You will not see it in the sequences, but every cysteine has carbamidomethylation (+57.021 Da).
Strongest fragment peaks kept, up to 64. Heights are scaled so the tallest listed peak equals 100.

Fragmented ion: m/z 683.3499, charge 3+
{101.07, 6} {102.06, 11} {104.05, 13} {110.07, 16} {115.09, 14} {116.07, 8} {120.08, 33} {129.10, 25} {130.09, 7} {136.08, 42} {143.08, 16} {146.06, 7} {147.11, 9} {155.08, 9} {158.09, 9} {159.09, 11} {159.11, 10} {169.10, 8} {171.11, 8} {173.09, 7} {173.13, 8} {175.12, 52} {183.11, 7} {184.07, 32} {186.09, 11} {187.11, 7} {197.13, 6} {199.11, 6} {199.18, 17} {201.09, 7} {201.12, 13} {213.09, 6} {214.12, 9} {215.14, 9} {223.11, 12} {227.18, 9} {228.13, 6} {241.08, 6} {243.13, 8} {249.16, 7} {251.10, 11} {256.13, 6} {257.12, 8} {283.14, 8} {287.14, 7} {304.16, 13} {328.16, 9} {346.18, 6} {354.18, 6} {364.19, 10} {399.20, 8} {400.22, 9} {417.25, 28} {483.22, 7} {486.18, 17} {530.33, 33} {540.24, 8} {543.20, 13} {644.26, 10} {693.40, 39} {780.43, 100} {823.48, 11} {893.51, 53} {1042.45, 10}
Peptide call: AAANATGPTDGDILSYILER [secure]
Elemental formula: C88H142N24O32
Calculated monoisotopic mass: 2047.0222 Da
Error: +2.8 ppm
Cleavages seen: 12 of 19
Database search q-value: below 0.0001
Observed mass: 2047.028 Da
Order taken from the database: T6-D12
Matched peaks: 102.06 is immonium E; 115.09 is a2; 136.08 is immonium Y; 143.08 is b2; 155.08 is internal-GP; 158.09 is y1-NH3; 171.11 is internal-PT-CO; 173.09 is internal-AT; 173.13 is internal-LS-CO; 175.12 is y1; 183.11 is internal-LS-H2O; 186.09 is internal-AN; 199.11 is internal-PT; 199.18 is internal-IL-CO; 201.12 is internal-LS; 214.12 is b3; 215.14 is internal-LE-CO; 223.11 is internal-SY-CO; 227.18 is internal-IL; 243.13 is internal-LE; 251.10 is internal-SY; 256.13 is internal-TGP; 257.12 is internal-AAN; 287.14 is y2-NH3; 304.16 is y2; 328.16 is b4; 399.20 is b5; 400.22 is y3-NH3; 417.25 is y3; 483.22 is b6-NH3; 486.18 is internal-PTDGD; 530.33 is y4; 540.24 is b7-NH3; 693.40 is y5; 780.43 is y6; 893.51 is y7; 1042.45 is b12

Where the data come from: The sample was taken from Neurospora crassa. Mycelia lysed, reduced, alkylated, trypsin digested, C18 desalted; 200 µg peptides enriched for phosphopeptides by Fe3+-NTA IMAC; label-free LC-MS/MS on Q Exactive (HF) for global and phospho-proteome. The peptides result from digestion with trypsin.